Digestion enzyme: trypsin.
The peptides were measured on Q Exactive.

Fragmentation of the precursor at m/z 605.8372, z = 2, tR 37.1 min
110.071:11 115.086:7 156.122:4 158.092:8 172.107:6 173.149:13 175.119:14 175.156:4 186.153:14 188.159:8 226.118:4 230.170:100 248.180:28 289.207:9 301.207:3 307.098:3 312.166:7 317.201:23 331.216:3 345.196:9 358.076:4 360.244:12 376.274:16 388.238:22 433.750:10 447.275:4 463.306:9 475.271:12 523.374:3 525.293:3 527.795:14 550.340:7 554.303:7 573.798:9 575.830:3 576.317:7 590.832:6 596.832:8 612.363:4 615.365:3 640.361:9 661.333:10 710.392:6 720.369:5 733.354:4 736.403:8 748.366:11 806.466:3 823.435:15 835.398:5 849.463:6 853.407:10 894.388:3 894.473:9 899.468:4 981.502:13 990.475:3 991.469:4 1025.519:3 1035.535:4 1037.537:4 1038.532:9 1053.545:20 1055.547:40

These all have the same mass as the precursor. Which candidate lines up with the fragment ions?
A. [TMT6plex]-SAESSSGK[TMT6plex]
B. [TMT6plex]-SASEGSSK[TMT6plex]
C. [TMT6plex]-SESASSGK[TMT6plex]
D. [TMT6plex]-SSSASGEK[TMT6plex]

B, which is [TMT6plex]-SASEGSSK[TMT6plex]. Per candidate, the matched b and y ions number 6 for A, 12 for B, 4 for C and 4 for D.

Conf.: 99%
Assigned peaks: tag ion (230.170), a1 (289.207), b1 (317.201), a2 (360.244), y1 (376.274), b2 (388.238), a3 (447.275), y2 (463.306), b3 (475.271), y3 (550.340), prec-H2O++ (596.832), b5 (661.333), a6 (720.369), y5 (736.403), b6 (748.366), y6 (823.435), b7 (835.398), y7 (894.473)